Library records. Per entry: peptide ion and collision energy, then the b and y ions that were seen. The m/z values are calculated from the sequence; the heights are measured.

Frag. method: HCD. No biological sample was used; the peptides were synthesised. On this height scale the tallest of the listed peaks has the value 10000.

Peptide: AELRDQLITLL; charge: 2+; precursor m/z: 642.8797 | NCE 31
(132.102, 1000) [y1]
(201.087, 1100) [b2]
(245.186, 6201) [y2]
(346.234, 1700) [y3]
(357.182, 900) [b6++]
(413.725, 2600) [b7++]
(470.272, 1400) [b4]
(520.790, 5698) [b9++]
(577.332, 400) [b10++]
(585.299, 600) [b5]
(713.358, 2900) [b6]
(826.442, 9600) [b7]
(939.526, 10000) [b8]
(971.588, 100) [y8]
(1040.573, 8999) [b9]
(1084.672, 200) [y9]
(1153.658, 1500) [b10]

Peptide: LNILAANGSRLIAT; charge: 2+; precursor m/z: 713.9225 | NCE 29
(120.066, 400) [y1]
(191.103, 800) [y2]
(228.134, 10000) [b2]
(341.218, 6401) [b3]
(454.302, 1000) [b4]
(505.791, 3000) [b10++]
(525.340, 700) [b5]
(562.333, 800) [b11++]
(573.372, 200) [y5]
(596.377, 500) [b6]
(654.393, 600) [b13++]
(660.404, 300) [y6]
(710.420, 100) [b7]
(717.425, 1200) [y7]
(831.468, 2200) [y8]
(854.473, 600) [b9]
(902.505, 3601) [y9]
(973.543, 5098) [y10]
(1010.574, 900) [b10]
(1086.627, 2800) [y11]
(1123.658, 1400) [b11]
(1199.711, 600) [y12]
(1236.742, 600) [b12]
(1313.754, 100) [y13]

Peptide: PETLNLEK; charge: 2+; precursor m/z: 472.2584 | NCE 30
(147.113, 3899) [y1]
(227.103, 4600) [b2]
(276.155, 1500) [y2]
(328.150, 1300) [b3]
(389.239, 1000) [y3]
(441.234, 400) [b4]
(503.282, 1700) [y4]
(555.277, 1600) [b5]
(616.366, 1700) [y5]
(668.361, 1000) [b6]
(717.414, 10000) [y6]
(797.404, 300) [b7]
(846.457, 7998) [y7]

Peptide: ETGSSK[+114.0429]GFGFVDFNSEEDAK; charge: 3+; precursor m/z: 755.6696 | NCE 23
(147.113, 700) [y1]
(218.150, 600) [y2]
(231.098, 1300) [b2]
(333.177, 500) [y3]
(462.219, 400) [y4]
(470.206, 900) [y8++]
(527.720, 500) [y9++]
(556.754, 1000) [b10++]
(577.254, 1100) [y10++]
(591.262, 900) [y5]
(606.288, 1000) [b11++]
(663.802, 900) [b12++]
(678.294, 3000) [y6]
(781.344, 600) [y14++]
(792.337, 3999) [y7]
(902.413, 900) [y15++]
(908.411, 1000) [b8]
(939.405, 3201) [y8]
(945.929, 1000) [y16++]
(965.432, 400) [b9]
(989.445, 600) [y17++]
(1017.956, 3501) [y18++]
(1054.432, 10000) [y9]
(1112.501, 1500) [b10]
(1153.501, 2800) [y10]
(1357.591, 500) [y12]

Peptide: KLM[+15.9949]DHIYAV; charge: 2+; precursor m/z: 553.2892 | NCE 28
(118.086, 1000) [y1]
(189.123, 2700) [y2]
(242.186, 200) [b2]
(321.157, 1801) [b5++]
(352.187, 1801) [y3]
(377.699, 5601) [b6++]
(389.222, 200) [b3]
(459.231, 8901) [b7++]
(465.271, 100) [y4]
(494.750, 10000) [b8++]
(504.249, 800) [b4]
(641.308, 8101) [b5]
(717.357, 300) [y6]
(754.392, 7900) [b6]
(864.392, 500) [y7]
(917.455, 2300) [b7]
(977.476, 600) [y8]
(988.492, 800) [b8]